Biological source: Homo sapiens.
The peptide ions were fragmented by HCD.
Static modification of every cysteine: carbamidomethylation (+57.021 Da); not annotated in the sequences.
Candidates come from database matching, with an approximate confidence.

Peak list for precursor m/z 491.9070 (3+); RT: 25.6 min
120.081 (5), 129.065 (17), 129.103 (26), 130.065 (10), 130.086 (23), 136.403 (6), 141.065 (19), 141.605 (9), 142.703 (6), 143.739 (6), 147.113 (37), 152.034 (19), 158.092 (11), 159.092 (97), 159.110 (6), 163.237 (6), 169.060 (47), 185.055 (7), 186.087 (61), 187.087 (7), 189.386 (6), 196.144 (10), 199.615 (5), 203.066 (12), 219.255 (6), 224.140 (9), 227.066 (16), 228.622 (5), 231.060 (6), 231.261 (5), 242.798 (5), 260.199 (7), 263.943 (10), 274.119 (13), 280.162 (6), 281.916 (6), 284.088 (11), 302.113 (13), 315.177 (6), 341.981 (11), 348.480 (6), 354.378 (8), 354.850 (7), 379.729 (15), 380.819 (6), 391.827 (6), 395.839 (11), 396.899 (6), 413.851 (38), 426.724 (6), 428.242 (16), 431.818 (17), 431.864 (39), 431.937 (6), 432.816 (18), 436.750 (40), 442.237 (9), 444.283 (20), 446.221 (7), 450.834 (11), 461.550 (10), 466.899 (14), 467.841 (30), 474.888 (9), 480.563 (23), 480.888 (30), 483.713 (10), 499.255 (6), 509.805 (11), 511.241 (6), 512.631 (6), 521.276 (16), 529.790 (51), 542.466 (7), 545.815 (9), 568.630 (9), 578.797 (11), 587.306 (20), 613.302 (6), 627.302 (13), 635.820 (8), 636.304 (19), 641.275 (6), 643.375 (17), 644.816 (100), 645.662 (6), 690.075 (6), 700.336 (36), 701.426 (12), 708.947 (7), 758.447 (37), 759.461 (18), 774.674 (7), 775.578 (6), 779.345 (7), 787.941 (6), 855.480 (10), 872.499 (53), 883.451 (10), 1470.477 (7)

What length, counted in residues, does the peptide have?
It has 13 residues.

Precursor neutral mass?
1472.699 Da; that is (m/z − 1.00728) times 3.

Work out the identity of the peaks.
147.113: y1 | 260.199: y2 | 444.283: y4 | 701.426: y6 | 758.447: y7 | 379.729: y7++ | 872.499: y8 | 436.750: y8++ | 529.790: y9++ | 587.306: y10++ | 644.816: y11++ | 186.087: b2 | 129.103: y1-H2O | 130.086: y1-NH3 | 855.480: y8-NH3 | 428.242: y8-NH3++ | 521.276: y9-NH3++ | 578.797: y10-NH3++ | 635.820: y11-H2O++ | 636.304: y11-NH3++ | 700.336: y12-NH3++ | 169.060: b2-NH3 | 284.088: b3-NH3 | 158.092: a2 | 203.066: internal DD-CO | 231.060: internal DD | 274.119: internal DW-CO | 302.113: internal DW | 315.177: internal GTR | 442.237: internal TRPS | 159.092: imm W

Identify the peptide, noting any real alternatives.
- GQDDWNGTRPSLK (0.99)

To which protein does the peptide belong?
KH domain-containing, RNA-binding, signal transduction-associated protein 1 (KHDRBS1, Q07666), residues 412 to 424.

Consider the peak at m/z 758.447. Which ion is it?
m/z 758.447 corresponds to y7, i.e. the last 7 residues (GTRPSLK), charge 1+.

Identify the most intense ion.
The peak at m/z 644.816 is assigned to y11++, which represents the last 11 residues (DDWNGTRPSLK), charge 2+.

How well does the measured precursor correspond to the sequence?
Theory gives m/z 491.9075; the error is then -1.1 ppm.